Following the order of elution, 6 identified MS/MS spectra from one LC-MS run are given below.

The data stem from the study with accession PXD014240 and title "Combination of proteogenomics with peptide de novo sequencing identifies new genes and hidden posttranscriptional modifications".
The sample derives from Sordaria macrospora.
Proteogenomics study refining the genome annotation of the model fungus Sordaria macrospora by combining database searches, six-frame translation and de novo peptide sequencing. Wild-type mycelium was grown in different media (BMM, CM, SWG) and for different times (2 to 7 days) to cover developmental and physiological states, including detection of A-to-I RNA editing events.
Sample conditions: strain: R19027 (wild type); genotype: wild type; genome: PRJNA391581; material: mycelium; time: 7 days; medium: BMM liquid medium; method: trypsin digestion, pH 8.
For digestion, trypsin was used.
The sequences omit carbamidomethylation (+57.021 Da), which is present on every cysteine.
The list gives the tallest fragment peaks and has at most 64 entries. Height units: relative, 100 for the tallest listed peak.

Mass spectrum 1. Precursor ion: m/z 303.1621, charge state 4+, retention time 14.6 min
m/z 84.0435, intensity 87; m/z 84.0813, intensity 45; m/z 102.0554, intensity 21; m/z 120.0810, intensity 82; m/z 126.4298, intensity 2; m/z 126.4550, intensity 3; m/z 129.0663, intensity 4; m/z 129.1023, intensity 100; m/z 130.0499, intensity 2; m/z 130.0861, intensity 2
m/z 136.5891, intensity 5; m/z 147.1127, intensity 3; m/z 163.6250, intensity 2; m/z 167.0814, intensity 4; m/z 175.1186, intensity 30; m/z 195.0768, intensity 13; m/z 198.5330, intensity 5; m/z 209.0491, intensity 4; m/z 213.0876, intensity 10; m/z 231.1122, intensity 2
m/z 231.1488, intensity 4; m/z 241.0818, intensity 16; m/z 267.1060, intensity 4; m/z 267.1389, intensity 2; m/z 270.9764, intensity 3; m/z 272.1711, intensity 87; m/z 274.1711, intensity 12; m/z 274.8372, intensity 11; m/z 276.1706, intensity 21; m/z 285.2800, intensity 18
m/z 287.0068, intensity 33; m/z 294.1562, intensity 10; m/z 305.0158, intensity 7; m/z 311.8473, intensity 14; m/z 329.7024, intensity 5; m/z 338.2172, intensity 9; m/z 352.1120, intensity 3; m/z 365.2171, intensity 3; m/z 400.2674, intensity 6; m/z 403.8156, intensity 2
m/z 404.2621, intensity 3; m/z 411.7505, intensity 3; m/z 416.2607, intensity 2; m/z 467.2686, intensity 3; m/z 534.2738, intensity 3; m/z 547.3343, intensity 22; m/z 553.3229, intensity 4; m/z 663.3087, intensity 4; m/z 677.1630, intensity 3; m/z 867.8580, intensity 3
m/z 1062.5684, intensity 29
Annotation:
175.1186,y1
272.1711,y2
136.5891,y2++
400.2674,y3
547.3343,y4
274.1711,y4++
338.2172,y5++
411.7505,y6++
274.8372,y6+++
329.7024,y5-NH3++
467.2686,y7-H2O++
1062.5684,y8-H2O
241.0818,b2-H2O
102.0554,a1
276.1706,internal-FK
404.2621,internal-KFK
84.0435,Imm-E-H2O
84.0813,Imm-K-NH3
120.0810,Imm-F
Likeliest peptide: EEEFKFKPR (99%)
Modifications: none | Theoretical neutral mass: 1208.6190 Da | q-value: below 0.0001 | Protein's organism: Sordaria macrospora | Observed mass: 1208.619 Da

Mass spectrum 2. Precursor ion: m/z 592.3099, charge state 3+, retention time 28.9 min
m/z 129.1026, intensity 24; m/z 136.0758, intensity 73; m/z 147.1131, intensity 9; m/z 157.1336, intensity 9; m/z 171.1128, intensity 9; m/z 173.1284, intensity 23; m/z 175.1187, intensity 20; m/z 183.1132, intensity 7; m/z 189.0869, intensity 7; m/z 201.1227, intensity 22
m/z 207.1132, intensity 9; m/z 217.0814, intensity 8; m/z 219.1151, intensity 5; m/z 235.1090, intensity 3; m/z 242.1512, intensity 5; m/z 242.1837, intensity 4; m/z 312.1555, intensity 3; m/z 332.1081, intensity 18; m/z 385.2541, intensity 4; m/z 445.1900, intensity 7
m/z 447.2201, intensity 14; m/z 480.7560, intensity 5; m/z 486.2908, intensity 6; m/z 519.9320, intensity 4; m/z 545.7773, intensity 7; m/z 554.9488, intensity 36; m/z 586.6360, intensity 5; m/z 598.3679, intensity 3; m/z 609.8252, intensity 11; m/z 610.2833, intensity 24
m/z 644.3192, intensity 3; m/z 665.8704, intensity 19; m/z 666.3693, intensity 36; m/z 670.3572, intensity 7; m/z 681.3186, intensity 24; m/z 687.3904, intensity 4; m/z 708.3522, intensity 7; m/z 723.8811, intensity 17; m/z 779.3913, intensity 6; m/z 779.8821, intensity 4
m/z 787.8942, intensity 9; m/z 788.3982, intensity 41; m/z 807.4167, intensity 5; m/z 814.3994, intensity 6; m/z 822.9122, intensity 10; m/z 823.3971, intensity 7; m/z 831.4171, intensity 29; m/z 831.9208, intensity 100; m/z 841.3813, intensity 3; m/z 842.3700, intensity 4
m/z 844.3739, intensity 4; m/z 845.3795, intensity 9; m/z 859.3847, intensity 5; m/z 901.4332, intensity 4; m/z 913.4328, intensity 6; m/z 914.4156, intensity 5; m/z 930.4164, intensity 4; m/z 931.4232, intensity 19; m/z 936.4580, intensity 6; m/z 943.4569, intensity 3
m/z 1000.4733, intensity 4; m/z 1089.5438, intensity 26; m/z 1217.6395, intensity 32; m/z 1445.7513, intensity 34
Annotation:
175.1187,y1
687.3904,y6
480.7560,y8++
1089.5438,y9
1217.6395,y10
665.8704,y11++
1445.7513,y12
787.8942,y13++
831.4171,y14++
201.1227,b2
445.1900,b4
670.3572,y6-NH3
779.3913,y13-NH3++
183.1132,b2-H2O
312.1555,b3-H2O
173.1284,a2
586.6360,prec-NH3+++
332.1081,internal-SED
Likeliest peptide: ISEDLKELCPTGTRR (99%)
Modifications: only the fixed ones | Theoretical neutral mass: 1773.9043 Da | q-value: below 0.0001 | Protein's organism: Sordaria macrospora | Observed mass: 1773.908 Da

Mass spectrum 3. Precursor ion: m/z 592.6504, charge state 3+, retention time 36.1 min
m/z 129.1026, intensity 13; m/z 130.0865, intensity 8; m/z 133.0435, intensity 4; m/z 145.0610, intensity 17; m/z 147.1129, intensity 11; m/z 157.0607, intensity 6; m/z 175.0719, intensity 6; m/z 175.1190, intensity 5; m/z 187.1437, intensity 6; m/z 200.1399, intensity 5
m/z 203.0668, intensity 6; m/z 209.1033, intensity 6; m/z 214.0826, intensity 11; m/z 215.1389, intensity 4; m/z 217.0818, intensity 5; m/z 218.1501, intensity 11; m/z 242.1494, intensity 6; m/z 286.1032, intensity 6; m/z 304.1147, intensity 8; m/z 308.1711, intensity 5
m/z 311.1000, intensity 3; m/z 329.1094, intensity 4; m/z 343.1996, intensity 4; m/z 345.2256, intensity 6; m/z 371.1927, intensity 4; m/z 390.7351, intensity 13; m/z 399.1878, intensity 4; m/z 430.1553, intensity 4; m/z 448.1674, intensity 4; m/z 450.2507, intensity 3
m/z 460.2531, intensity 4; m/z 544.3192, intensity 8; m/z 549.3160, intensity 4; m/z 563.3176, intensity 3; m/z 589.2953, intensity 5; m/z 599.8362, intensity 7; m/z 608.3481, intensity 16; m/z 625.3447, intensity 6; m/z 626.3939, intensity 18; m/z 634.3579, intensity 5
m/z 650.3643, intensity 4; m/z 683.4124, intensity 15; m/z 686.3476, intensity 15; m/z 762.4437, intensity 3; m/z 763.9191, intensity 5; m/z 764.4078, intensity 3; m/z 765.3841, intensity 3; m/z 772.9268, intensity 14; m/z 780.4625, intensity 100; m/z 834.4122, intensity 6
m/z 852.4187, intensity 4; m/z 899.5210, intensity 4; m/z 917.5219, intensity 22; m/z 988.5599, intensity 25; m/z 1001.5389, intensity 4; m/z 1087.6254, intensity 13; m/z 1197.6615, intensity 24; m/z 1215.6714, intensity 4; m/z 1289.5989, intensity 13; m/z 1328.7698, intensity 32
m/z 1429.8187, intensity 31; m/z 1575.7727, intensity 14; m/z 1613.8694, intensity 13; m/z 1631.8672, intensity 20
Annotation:
147.1129,y1
218.1501,y2
626.3939,y6
683.4124,y7
780.4625,y8
390.7351,y8++
917.5219,y9
988.5599,y10
1087.6254,y11
544.3192,y11++
608.3481,y12++
1328.7698,y13
1429.8187,y14
772.9268,y15++
1631.8672,y16
145.0610,b2
448.1674,b5
129.1026,y1-H2O
130.0865,y1-NH3
200.1399,y2-H2O
599.8362,y12-NH3++
763.9191,y15-H2O++
764.4078,y15-NH3++
1613.8694,y16-H2O
214.0826,b3-H2O
329.1094,b4-H2O
430.1553,b5-H2O
157.0607,internal-SS-H2O
175.0719,internal-SS
187.1437,internal-TL-CO
203.0668,internal-SD
209.1033,internal-AH
215.1389,internal-TL
217.0818,internal-DT
242.1494,internal-LQ
286.1032,internal-SDT-H2O
304.1147,internal-SDT
308.1711,internal-VAH
343.1996,internal-TLQ
563.3176,internal-PGPPTL
Likeliest peptide: GSSDTLQVAHPGPPTLAK (99%)
Modifications: none | Theoretical neutral mass: 1774.9214 Da | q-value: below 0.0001 | Protein's organism: Sordaria macrospora | Observed mass: 1774.929 Da

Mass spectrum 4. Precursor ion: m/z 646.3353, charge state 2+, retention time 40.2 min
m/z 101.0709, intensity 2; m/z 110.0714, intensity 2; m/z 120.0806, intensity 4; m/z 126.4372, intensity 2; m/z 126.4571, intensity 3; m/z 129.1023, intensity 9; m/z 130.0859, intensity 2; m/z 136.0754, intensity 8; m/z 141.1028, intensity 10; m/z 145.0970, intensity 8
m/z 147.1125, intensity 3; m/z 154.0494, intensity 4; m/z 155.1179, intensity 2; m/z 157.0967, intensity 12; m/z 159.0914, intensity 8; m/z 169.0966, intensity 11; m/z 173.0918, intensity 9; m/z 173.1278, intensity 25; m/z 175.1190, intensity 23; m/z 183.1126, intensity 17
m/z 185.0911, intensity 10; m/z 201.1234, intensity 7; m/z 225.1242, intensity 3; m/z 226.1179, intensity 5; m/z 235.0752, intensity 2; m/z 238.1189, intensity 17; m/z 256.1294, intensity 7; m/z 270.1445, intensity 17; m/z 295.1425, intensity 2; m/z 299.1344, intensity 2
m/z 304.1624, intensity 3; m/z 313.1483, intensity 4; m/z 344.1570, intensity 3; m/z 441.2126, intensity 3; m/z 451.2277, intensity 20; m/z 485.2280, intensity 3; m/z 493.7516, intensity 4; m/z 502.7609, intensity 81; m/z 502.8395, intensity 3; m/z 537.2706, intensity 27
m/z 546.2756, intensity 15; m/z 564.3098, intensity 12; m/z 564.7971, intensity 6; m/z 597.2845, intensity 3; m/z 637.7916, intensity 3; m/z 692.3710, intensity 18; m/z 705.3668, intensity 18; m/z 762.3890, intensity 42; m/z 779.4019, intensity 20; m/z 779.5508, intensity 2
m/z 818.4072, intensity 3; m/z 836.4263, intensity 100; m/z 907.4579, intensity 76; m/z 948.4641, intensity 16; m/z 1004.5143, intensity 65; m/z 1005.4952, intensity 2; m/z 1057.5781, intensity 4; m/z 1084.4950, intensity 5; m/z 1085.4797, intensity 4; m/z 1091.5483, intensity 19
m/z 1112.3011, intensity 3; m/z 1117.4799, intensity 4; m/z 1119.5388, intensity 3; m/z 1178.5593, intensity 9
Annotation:
175.1190,y1
304.1624,y2
451.2277,y3
564.3098,y4
692.3710,y5
779.4019,y6
836.4263,y7
907.4579,y8
1004.5143,y9
502.7609,y9++
1091.5483,y10
546.2756,y10++
201.1234,b2
818.4072,y7-H2O
493.7516,y9-H2O++
537.2706,y10-H2O++
183.1126,b2-H2O
270.1445,b3-H2O
173.1278,a2
141.1028,internal-PA-CO
157.0967,internal-SP-CO
169.0966,internal-PA
185.0911,internal-SP
226.1179,internal-PAG
238.1189,internal-SPA-H2O
256.1294,internal-SPA
313.1483,internal-SPAG
344.1570,internal-AGSQ
101.0709,Imm-Q
120.0806,Imm-F
Likeliest peptide: LSSPAGSQIFER (99%)
Modifications: none | Theoretical neutral mass: 1290.6568 Da | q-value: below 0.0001 | Protein's organism: Sordaria macrospora | Observed mass: 1290.656 Da

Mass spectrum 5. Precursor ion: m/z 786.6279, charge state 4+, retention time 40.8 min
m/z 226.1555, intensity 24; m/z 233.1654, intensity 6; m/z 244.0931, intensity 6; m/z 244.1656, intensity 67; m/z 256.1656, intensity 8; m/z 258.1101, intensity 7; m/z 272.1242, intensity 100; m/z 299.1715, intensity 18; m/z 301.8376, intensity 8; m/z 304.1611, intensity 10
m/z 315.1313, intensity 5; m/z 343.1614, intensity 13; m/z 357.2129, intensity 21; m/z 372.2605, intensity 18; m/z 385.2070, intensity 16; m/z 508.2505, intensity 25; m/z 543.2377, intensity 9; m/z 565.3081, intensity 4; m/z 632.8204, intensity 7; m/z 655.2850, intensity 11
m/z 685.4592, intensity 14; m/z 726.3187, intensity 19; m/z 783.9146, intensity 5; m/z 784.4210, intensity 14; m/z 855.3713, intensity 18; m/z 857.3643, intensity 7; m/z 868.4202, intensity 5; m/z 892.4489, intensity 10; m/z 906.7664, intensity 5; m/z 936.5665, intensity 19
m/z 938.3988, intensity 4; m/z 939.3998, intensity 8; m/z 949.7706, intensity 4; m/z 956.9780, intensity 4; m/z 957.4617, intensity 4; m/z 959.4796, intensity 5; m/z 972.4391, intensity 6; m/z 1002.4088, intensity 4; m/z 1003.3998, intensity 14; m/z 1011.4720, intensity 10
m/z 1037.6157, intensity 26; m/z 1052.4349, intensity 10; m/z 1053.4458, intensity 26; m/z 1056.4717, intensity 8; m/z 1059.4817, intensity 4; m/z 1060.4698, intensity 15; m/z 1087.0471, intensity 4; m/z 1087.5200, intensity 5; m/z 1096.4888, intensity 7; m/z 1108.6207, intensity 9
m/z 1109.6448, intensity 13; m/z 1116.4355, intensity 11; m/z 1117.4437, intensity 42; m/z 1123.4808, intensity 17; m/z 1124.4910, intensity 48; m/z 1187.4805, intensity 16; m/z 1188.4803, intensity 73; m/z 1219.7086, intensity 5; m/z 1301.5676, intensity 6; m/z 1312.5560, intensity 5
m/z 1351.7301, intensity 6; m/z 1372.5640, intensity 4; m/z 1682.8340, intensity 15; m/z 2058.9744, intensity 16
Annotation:
244.1656,y2
372.2605,y3
685.4592,y6
936.5665,y9
1037.6157,y10
1351.7301,y13
783.9146,y15++
2058.9744,y19
299.1715,b3
543.2377,b5
972.4391,b8
226.1555,y2-H2O
315.1313,internal-GQE
357.2129,internal-DKL
Likeliest peptide: LGQEDWDKLM[Oxidation]ETDSQDQATGGHSIIKPK (90%)
Modifications: oxidation on M10 | Theoretical neutral mass: 3142.4877 Da | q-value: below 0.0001 | Protein's organism: Sordaria macrospora | Observed mass: 3142.482 Da
Probably mixed in: AEAIANM[Oxidation]EAM[Oxidation]GFER (2+, m/z 786.34): b3 272.1242, y2 304.1611, b4 385.2070, y4 508.2505, y5 655.2850, y6 726.3187, y7 855.3713, y10 1187.4805

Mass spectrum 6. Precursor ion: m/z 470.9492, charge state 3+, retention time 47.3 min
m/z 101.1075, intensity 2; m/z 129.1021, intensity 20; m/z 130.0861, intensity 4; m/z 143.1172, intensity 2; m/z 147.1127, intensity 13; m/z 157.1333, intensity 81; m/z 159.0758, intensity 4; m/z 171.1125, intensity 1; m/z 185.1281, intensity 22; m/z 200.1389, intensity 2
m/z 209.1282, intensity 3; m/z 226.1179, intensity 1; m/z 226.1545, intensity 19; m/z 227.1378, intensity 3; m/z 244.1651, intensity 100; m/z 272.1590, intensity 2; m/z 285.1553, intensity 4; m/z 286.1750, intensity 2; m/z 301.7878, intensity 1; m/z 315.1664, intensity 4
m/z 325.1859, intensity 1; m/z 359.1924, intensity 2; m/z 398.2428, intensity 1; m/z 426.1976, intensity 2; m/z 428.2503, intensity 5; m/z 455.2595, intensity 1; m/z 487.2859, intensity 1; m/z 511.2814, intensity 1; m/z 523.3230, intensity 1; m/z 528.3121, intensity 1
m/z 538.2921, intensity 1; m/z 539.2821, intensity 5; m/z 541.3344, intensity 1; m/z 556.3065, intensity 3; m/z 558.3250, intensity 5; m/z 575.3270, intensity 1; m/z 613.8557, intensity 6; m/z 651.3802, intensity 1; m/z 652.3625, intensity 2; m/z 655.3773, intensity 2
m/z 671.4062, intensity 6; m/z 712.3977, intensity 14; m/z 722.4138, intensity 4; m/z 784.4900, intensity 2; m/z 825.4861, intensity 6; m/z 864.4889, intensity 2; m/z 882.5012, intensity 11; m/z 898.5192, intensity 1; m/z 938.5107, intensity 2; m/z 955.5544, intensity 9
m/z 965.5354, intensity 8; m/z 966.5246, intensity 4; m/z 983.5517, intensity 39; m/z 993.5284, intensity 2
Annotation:
147.1127,y1
244.1651,y2
359.1924,y3
487.2859,y4
558.3250,y5
671.4062,y6
784.4900,y7
955.5544,y9
613.8557,y12++
185.1281,b2
286.1750,b3
129.1021,y1-H2O
130.0861,y1-NH3
226.1545,y2-H2O
227.1378,y2-NH3
325.1859,b4-H2O
722.4138,b8-H2O
157.1333,a2
143.1172,internal-GL-CO
159.0758,internal-TG
171.1125,internal-GL
200.1389,internal-AK
272.1590,internal-ITG
285.1553,internal-LGN
315.1664,internal-AKD
428.2503,internal-LAKD
101.1075,Imm-K
Likeliest peptide: AITGLGNLLAKDPK (99%)
Modifications: none | Theoretical neutral mass: 1409.8242 Da | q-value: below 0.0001 | Protein's organism: Sordaria macrospora | Observed mass: 1409.826 Da